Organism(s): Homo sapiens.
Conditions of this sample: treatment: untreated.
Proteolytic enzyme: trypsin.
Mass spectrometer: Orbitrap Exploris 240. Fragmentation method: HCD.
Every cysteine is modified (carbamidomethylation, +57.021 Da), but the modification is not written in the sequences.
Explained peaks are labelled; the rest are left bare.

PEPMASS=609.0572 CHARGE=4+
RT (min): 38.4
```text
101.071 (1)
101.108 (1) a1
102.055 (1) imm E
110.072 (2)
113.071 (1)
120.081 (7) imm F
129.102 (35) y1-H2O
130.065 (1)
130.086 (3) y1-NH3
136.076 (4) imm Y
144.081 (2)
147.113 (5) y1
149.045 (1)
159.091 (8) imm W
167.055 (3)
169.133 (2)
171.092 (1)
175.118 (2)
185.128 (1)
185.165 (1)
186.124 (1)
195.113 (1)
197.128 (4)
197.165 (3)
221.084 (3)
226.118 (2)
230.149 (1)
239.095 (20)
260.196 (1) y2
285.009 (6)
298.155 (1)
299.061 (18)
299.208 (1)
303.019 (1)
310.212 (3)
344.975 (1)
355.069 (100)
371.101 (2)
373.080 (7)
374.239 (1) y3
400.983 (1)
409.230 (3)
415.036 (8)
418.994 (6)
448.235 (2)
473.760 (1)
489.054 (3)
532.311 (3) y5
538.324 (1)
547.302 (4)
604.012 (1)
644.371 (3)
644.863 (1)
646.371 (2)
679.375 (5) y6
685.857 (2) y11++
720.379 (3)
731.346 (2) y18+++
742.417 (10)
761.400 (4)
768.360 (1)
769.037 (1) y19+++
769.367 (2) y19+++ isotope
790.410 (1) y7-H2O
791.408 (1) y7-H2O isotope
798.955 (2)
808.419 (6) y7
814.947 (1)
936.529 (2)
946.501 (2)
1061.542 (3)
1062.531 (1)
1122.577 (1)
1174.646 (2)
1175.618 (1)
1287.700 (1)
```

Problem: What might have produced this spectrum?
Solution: KIADDKYNDTFWKEFGTNIK (confidence 0.99)

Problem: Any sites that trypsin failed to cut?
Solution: 3 missed, following K1, K6 and K13.

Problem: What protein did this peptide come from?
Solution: Endoplasmin (HSP90B1, P14625), residues 474 to 493.